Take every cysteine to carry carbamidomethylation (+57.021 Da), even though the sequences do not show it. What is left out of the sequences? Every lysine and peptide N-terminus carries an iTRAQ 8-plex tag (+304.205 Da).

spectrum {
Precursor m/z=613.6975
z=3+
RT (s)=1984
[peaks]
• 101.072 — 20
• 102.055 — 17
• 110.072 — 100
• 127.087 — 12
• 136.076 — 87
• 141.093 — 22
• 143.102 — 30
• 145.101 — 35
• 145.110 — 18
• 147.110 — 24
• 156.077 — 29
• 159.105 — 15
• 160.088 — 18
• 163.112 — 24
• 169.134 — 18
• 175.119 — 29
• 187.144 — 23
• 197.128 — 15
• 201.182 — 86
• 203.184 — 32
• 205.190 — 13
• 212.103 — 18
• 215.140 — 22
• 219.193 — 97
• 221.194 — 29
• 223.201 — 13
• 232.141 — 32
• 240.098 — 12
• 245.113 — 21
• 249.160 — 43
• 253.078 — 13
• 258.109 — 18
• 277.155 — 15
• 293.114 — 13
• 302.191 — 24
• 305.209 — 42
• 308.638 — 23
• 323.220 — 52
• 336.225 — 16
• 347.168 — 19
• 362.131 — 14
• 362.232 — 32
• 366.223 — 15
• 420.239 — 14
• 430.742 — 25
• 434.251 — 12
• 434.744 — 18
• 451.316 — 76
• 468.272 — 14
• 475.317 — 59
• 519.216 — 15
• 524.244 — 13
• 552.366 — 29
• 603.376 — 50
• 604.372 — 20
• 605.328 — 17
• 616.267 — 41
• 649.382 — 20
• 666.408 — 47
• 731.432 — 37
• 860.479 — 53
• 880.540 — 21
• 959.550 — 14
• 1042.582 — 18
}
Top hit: GIQQEVTLNTK
Est. probability: 99%
Alternatives: none close
Modified residues: only the fixed ones
Molecular formula: C66[13C]14H139N21[15N]2O25
Cleavages seen: 9 of 10
Annotation: imm Q = 101.07, imm E = 102.06, b(1) = 362.23, y(1) = 451.32, b(2) = 475.32, y(2) = 552.37, b(3) = 603.38, y(3)-NH3 = 649.38, y(3) = 666.41, b(4) = 731.43, b(5) = 860.48, y(5) = 880.54, b(6) = 959.55, b(7)-H2O = 1042.58

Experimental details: The sample derives from Penaeus vannamei. Experimental condition: material: hepatopancreas; treatment: white spot syndrome virus infection; time: 12 h post infection. Digest: trypsin. Measurements were performed with Q Exactive HF as the instrument.